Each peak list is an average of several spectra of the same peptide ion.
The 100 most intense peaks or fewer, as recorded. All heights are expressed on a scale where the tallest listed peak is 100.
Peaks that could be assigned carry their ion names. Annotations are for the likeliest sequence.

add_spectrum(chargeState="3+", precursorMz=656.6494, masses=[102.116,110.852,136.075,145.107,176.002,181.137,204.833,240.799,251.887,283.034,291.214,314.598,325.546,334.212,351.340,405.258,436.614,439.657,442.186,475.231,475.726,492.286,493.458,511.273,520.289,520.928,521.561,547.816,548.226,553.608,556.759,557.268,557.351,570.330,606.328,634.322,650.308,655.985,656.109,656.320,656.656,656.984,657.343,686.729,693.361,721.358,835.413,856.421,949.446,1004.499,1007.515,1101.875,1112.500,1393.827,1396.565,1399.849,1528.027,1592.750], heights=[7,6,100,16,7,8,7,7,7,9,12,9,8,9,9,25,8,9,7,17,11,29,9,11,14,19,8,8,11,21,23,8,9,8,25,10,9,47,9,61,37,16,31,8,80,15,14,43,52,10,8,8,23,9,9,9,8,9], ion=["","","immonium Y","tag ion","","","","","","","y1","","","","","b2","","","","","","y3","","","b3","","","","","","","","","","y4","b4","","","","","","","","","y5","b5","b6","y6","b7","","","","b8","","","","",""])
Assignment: [iTRAQ4plex]-FIDNSNNYYSNSNK[iTRAQ4plex]
Confidence: almost certain, 99%
Chemical formula: C80[13C]6H126N22[15N]2O29 | Theoretical neutral mass: 1966.9265 Da | Matched intensity: 45% | Residues the ladder does not order: F1-I2, S12-N13

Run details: Material from Plasmodium falciparum was analysed. The technique used to fragment the peptides was HCD.